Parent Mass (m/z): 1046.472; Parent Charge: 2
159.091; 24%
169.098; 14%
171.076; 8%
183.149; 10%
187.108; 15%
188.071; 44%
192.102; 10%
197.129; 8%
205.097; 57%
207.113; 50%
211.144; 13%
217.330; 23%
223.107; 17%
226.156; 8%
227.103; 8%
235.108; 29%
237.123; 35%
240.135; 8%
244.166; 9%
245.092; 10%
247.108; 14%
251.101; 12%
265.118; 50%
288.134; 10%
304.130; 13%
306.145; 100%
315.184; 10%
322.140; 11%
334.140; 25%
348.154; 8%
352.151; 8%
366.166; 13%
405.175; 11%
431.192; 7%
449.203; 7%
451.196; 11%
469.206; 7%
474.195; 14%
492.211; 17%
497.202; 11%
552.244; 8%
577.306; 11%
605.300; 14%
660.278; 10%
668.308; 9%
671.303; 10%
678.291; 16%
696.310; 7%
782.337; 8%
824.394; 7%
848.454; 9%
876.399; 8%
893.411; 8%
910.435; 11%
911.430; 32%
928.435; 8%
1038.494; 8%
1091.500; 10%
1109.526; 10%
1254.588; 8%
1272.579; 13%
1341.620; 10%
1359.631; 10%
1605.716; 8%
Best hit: SFSTSWKSPTYSYTYTW
Confidence: firm
Other contenders: nothing close
Calculated monoisotopic mass: 2090.9262 Da; Matched intensity: 66%; From protein: Fibroin heavy chain-like (HERILL_LOCUS12828, A0A7R8V2A5); Location: 1546-1562; Species: Hermetia illucens
Peak annotations: y2 306.145, y1 205.097, a2 207.113, TY internal 265.118, TY-CO internal 237.123, b8 911.430, b2 235.108, TYS-H2O internal 334.140, imm. W 159.091, b5-H2O 492.211, YS-CO internal 223.107, b6-H2O 678.291, TY-H2O internal 247.108, b3-H2O 304.130, TYT internal 366.166, YS internal 251.101, y3-H2O 451.196, b4-H2O 405.175, b3 322.140, b12 1359.631, b10 1109.526, y2-H2O 288.134, WK internal 315.184, b12-H2O++ 671.303, b12-H2O 1341.620, TYS internal 352.151, b14-H2O 1605.716, TYT-H2O internal 348.154, b8-H2O 893.411, b11-H2O 1254.588, y4-H2O 552.244, b7 824.394, SPTY internal 449.203, y3 469.206

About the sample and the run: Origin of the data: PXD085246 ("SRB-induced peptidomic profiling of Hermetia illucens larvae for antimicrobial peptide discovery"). Source species: Hermetia illucens. The workflow contained no protease digestion step. How were the spectra acquired? On Q Exactive HF-X, using HCD.